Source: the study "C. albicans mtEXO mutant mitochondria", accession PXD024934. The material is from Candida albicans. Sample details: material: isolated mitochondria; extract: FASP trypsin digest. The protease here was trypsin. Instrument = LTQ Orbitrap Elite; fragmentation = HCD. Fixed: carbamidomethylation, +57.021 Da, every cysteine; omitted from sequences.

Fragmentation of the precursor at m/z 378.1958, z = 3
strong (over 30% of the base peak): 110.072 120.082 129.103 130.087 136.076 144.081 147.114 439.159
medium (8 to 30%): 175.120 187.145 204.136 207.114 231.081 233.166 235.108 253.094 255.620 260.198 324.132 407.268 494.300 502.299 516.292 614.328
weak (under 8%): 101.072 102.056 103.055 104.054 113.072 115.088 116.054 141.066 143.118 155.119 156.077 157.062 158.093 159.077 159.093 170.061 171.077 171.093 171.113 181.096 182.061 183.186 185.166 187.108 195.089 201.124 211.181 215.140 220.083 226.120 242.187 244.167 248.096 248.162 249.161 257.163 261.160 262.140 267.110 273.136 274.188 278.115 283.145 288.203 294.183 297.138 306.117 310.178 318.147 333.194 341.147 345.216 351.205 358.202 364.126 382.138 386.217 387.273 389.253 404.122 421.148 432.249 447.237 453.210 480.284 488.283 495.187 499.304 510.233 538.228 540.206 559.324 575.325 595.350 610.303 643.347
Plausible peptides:
1. GEHDVTSFIK 0.99
Formula: C50H77N13O17
Mass error: +8.4 ppm
Backbone bonds with an ion: 7 of 9
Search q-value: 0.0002
From protein: Meiotic sister chromatid recombination protein 1 (CAALFM_CR09140CA, A0A1D8PTW2)
Taxon: Candida albicans
Measured neutral mass: 1131.566 Da
Ions assigned:
mz,ion
120.08,imm F
147.11,y1
129.10,y1-H2O
110.07,imm H
439.16,b4
130.09,y1-NH3
260.20,y2
494.30,y4
407.27,y3
324.13,b3
204.14,y3²⁺
538.23,b5
159.08,a2
510.23,a5
102.06,imm E
595.35,y5
421.15,b4-H2O
242.19,y2-H2O
220.08,b4²⁺
364.13,int. EHD-H2O
382.14,int. EHD
453.21,int. HDVT